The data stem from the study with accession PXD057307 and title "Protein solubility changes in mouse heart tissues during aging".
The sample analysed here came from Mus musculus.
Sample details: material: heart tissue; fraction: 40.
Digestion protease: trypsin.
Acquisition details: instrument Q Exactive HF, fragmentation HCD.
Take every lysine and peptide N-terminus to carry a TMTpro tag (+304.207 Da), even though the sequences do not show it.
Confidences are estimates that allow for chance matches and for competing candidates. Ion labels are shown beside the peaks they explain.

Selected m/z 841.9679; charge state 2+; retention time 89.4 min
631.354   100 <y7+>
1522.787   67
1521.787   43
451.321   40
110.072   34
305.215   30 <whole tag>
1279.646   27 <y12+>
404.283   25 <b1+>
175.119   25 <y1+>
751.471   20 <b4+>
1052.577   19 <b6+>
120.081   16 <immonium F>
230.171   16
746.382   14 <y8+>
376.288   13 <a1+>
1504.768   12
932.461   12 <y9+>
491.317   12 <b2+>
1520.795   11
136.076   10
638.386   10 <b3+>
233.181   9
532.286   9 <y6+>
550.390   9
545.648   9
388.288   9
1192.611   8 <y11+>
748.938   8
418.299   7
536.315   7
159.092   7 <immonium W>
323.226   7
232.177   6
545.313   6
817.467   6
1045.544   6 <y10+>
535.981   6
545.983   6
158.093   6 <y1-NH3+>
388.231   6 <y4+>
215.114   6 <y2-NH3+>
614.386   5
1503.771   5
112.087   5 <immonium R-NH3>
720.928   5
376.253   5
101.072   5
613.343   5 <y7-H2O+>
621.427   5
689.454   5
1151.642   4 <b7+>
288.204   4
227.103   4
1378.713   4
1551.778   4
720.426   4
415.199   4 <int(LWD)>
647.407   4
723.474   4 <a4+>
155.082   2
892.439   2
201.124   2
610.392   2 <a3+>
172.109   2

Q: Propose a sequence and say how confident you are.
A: VSFLWDVGSGVGR
How sure: almost certain, 99%

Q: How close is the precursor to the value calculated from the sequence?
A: Theoretical m/z = 841.9629, thus error = +5.9 ppm.

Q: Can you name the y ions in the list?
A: y1, y4, y6, y7, y8, y9, y10, y11 and y12.

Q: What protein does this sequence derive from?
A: Laminin subunit alpha-2 (Lama2, Q60675), residues 2200 to 2212.